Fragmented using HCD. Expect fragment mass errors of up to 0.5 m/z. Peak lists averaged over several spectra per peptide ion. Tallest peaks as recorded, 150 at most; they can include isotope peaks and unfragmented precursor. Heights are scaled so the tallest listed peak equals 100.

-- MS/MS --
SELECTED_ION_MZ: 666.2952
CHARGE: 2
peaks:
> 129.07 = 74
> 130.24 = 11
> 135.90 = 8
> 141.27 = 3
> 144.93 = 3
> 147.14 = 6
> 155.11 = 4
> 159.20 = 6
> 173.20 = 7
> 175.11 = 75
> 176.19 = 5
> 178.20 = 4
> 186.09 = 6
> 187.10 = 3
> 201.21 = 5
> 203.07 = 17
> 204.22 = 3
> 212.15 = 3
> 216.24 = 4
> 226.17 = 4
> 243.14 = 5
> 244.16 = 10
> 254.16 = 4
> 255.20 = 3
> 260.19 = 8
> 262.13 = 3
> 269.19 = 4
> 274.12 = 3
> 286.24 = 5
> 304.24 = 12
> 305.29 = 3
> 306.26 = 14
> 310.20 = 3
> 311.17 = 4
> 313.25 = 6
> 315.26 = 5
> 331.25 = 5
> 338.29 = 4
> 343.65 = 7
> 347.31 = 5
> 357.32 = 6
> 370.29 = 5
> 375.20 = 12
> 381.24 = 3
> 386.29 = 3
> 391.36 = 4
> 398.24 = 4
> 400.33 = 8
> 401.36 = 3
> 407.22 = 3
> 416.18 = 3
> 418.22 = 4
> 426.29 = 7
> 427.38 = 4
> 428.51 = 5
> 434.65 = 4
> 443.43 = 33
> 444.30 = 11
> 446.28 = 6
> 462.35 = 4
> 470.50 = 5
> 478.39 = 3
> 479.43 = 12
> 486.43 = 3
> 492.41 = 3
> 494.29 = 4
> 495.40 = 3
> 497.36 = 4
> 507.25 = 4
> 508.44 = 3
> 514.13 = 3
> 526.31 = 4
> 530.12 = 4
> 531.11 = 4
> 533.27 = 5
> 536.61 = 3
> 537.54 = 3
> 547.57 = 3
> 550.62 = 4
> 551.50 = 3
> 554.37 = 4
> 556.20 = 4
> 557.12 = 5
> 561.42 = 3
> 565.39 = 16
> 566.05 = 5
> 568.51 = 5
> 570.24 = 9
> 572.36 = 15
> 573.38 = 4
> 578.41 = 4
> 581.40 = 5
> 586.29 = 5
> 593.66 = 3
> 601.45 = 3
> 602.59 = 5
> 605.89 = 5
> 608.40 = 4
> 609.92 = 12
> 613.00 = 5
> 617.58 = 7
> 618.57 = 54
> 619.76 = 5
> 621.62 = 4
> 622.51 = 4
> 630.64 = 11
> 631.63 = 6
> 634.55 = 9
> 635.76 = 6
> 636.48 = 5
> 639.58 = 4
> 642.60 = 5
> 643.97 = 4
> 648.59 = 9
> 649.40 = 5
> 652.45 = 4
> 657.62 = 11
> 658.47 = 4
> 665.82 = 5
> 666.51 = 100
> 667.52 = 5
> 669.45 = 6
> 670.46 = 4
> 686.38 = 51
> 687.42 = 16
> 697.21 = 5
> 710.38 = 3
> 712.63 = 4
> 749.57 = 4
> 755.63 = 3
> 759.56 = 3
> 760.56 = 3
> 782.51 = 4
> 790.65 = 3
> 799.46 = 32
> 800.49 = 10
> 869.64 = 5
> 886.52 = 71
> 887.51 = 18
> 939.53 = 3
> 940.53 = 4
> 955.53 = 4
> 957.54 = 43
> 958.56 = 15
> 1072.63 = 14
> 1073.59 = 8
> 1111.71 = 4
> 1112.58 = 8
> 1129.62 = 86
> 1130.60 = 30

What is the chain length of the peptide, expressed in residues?
It has 12 residues.

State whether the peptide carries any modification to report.
Negative.

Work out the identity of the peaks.
306.26 y(2), 443.43 y(3), 572.36 y(4), 686.38 y(5), 799.46 y(6), 400.33 y(6) 2+, 886.52 y(7), 957.54 y(8), 479.43 y(8) 2+, 1072.63 y(9), 1129.62 y(10), 565.39 y(10) 2+, 203.07 b(2), 260.19 b(3), 375.20 b(4), 446.28 b(5), 533.27 b(6), 426.29 y(3)-NH3, 554.37 y(4)-H2O, 939.53 y(8)-H2O, 940.53 y(8)-NH3, 1112.58 y(10)-NH3, 418.22 a(5), 175.11 y(1) or a(2), 657.62 prec-H2O 2+, 444.30 y(3) 13C, 573.38 y(4) 13C, 687.42 y(5) 13C, 800.49 y(6) 13C, 887.51 y(7) 13C, 958.56 y(8) 13C, 1073.59 y(9) 13C, 1130.60 y(10) 13C

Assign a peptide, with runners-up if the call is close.
AMGDASINEHMR
Est. probability: 0.99
Alternative assignments: none found